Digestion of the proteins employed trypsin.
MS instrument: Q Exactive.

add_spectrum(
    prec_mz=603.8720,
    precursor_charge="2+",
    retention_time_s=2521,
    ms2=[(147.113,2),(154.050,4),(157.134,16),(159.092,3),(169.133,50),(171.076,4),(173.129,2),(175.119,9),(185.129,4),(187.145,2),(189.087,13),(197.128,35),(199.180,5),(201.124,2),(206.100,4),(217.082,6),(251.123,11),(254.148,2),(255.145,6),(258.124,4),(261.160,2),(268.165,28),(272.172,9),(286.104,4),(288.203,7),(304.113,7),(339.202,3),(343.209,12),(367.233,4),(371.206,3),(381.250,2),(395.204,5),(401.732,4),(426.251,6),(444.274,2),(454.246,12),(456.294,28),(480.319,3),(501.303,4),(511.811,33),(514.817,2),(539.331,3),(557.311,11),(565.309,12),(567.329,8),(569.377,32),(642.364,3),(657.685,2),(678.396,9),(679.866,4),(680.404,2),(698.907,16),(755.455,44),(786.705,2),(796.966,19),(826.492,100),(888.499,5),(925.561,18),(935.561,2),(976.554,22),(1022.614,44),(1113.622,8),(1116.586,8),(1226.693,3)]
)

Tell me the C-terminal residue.
Arginine (R).

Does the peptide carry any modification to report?
Negative.

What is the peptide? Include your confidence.
  AIPVAWIIAPR	very strong, 99%

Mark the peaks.
157.134: a2
159.092: imm W
169.133: int. PV-CO
175.119: y1
185.129: b2
197.128: int. PV
255.145: y2-NH3
258.124: int. AW
268.165: int. PVA
272.172: y2
343.209: y3
371.206: int. AWI
381.250: b4
454.246: int. PVAW
456.294: y4
511.811: y9++
567.329: int. PVAWI
569.377: y5
755.455: y6
826.492: y7
925.561: y8
1022.614: y9